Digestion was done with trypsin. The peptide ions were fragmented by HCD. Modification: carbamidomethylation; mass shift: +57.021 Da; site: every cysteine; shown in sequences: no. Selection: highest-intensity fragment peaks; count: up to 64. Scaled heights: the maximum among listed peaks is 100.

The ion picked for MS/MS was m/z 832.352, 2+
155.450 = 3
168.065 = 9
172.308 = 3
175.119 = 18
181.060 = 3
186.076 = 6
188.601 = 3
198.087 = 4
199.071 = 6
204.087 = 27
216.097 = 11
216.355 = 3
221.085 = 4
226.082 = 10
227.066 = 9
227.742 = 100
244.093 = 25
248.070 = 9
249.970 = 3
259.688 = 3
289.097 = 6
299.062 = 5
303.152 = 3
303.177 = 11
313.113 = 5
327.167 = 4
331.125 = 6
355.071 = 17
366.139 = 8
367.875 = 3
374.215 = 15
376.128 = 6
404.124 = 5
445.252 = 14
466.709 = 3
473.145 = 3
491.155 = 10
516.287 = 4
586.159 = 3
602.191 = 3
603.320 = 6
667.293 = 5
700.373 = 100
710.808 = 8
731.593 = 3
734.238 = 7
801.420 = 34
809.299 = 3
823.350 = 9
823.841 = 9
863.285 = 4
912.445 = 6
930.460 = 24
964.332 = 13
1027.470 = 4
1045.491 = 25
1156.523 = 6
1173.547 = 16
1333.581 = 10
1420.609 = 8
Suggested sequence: NESCQDETPSAAAQR, very high, 99%
Molecular formula: C63H102N22O29S; Intensity explained: 68%; Bonds covered: 13 of 14; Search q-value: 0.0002; Measured neutral mass: 1662.689 Da; Order taken from the database: N1-E2
Fragment annotation: 175.119 -> y(1), 216.097 -> a(2), 226.082 -> b(2)-H2O, 227.066 -> b(2)-NH3, 244.093 -> b(2), 248.070 -> int SC, 289.097 -> int CQ, 303.177 -> y(2), 313.113 -> b(3)-H2O, 327.167 -> int PSAA, 331.125 -> b(3), 374.215 -> y(3), 376.128 -> int SCQ, 404.124 -> int CQD, 445.252 -> y(4), 473.145 -> b(4)-H2O, 491.155 -> b(4), 516.287 -> y(5), 602.191 -> b(5)-NH3, 603.320 -> y(6), 667.293 -> y(12)++, 700.373 -> y(7), 710.808 -> y(13)++, 734.238 -> b(6), 801.420 -> y(8), 823.350 -> precursor-H2O++, 823.841 -> precursor-NH3++, 863.285 -> b(7), 912.445 -> y(9)-H2O, 930.460 -> y(9), 964.332 -> b(8), 1027.470 -> y(10)-H2O, 1045.491 -> y(10), 1156.523 -> y(11)-NH3, 1173.547 -> y(11), 1333.581 -> y(12), 1420.609 -> y(13)